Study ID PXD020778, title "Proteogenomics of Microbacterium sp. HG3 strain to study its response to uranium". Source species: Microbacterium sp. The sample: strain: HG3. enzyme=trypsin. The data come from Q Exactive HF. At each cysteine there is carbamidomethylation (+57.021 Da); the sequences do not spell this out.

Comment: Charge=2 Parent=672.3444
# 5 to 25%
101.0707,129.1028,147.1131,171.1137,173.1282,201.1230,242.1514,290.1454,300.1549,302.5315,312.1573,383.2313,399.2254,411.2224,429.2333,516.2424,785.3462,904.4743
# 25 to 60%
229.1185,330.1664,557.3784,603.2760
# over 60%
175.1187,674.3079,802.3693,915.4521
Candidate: LDTVLQASPEDR (confidence 99%)
Modifications: none
Molecular formula: C56H94N16O22
Precursor error: +1.0 ppm
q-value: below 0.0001
Order taken from the database: L1-D2, P9-E10
Peak annotations: Q immonium = 101.0707, y(1) = 175.1187, a(2) = 201.1230, b(2) = 229.1185, LQ internal = 242.1514, y(2) = 290.1454, b(3)-18 = 312.1573, b(3) = 330.1664, b(4)-18 = 411.2224, b(4) = 429.2333, y(4) = 516.2424, y(5) = 603.2760, y(6) = 674.3079, y(7)-17 = 785.3462, y(7) = 802.3693, y(8) = 915.4521